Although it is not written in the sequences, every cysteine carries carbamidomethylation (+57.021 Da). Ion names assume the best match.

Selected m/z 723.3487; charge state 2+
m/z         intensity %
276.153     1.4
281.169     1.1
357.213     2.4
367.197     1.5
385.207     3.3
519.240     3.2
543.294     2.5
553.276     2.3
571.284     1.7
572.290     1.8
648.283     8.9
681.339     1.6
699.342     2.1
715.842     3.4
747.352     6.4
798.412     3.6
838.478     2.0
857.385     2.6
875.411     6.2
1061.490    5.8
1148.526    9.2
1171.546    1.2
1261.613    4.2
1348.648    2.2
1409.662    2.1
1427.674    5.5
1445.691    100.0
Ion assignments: 276.153 = y(2) +EK | 519.240 = y(4) +NE | 648.283 = y(5) +E | 747.352 = y(6) +V | 875.411 = y(7) +Q | 1061.490 = y(8) +W | 1148.526 = y(9) +S | 1261.613 = y(10) +L | 1348.648 = y(11) +S | 385.207 = b(4) | 571.284 = b(5) +W | 699.342 = b(6) +Q | 798.412 = b(7) +V | 367.197 = b(4)-H2O | 553.276 = b(5)-H2O | 681.339 = b(6)-H2O | 357.213 = a(4) | 543.294 = a(5) | 1445.691 = prec
Candidates, best first:
* PSLSWQVENEEK: very strong, 99%
Chemical formula: C63H96N16O23; Calculated mass: 1444.6834 Da; Error: -0.4 ppm; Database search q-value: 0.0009; Source protein: DUF3570 domain-containing protein (SAMN05444388_12510, A0A1M5W928); Organism: Flavobacterium johnsoniae; Observed mass: 1444.683 Da; Peptide ends: one end was not made by the enzyme; Stretches of unproven order: N9-E10, E11-K12

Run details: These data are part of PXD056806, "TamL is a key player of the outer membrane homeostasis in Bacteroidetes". Source organism: Flavobacterium johnsoniae. The sample: medium: CYE medium. Digestion protease: trypsin. The instrument used was timsTOF Pro.